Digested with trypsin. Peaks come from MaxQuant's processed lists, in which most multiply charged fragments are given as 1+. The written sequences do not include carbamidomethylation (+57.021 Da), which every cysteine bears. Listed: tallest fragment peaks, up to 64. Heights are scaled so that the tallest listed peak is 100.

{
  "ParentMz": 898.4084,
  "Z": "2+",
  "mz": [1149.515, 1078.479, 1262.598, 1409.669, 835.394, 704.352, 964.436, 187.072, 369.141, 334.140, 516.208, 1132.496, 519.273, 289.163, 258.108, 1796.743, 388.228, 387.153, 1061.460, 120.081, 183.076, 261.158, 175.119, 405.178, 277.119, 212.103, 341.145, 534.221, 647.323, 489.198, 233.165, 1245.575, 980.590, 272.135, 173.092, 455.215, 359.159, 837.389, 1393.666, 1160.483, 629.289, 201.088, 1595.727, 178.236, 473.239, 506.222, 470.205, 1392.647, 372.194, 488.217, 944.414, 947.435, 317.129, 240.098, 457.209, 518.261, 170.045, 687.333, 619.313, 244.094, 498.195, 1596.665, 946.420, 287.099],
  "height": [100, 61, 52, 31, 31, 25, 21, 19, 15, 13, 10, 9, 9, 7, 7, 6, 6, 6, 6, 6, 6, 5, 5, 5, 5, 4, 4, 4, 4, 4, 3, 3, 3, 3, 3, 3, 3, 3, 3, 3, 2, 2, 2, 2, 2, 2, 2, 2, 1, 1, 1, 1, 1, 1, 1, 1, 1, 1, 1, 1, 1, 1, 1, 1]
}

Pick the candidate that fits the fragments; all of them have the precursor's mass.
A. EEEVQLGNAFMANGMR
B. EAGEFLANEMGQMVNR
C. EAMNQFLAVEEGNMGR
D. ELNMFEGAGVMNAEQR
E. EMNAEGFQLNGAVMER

B. In terms of matched b and y ions, the counts are 2 for A, 16 for B, 3 for C, 2 for D and 1 for E.

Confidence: very high, 99%
Fragment matches:
mz,ion
1149.515,y10
1078.479,y9
1262.598,y11
1409.669,y12
835.394,y7
704.352,y6
964.436,y8
187.072,int. GE
369.141,b4-H2O
334.140,int. GEF
516.208,b5-H2O
1132.496,y10-NH3
519.273,y4
289.163,y2
258.108,b3
388.228,y3
387.153,b4
1061.460,y9-NH3
120.081,immonium F
183.076,b2-H2O
261.158,int. FL
175.119,y1
405.178,int. AGEF
277.119,int. EF
534.221,b5
233.165,int. FL-CO
1245.575,y11-NH3
272.135,y2-NH3
173.092,a2
359.159,a4
629.289,b6-H2O
201.088,b2
1595.727,y14
506.222,a5
1392.647,y12-NH3
317.129,int. MGQ
240.098,b3-H2O
687.333,y6-NH3
244.094,int. NE
946.420,y8-H2O